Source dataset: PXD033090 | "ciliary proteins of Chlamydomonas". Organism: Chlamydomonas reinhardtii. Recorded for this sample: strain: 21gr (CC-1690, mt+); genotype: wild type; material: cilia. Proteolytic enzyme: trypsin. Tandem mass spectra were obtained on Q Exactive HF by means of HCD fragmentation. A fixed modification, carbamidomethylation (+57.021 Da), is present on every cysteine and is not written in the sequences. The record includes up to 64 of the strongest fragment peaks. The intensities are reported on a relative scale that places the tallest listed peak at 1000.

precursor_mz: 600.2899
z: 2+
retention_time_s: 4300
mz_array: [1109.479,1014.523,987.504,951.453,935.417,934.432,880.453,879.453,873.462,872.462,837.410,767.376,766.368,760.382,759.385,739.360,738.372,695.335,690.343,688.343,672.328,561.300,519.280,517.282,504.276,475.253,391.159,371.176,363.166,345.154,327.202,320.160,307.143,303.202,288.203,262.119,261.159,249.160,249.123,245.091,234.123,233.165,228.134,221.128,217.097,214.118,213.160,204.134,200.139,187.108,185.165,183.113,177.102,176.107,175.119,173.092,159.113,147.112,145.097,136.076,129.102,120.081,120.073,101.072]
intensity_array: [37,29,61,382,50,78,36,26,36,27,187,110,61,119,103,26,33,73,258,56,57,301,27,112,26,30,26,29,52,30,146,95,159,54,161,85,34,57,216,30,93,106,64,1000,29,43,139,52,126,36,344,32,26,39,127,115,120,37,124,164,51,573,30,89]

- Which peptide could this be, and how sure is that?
  TFNFEGSEIR
Probability: 99%

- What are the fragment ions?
  221.128 a2, 120.081 imm(F), 951.453 y8, 561.300 y5, 690.343 y6, 249.123 b2, 837.410 y7, 288.203 y2, 175.119 y1, 234.123 internal FN-CO, 262.119 internal FN, 934.432 y8-NH3, 672.328 y6-H2O, 363.166 b3, 345.154 b3-H2O, 391.159 internal NFE, 504.276 y4
Probable co-eluting peptide: TAFIAGYGDVGK/2 at m/z 599.81, with 147.112 y1, 173.092 b2, 204.134 y2, 303.202 y3, 320.160 b3, 475.253 y5, 695.335 y7, 766.368 y8, 879.453 y9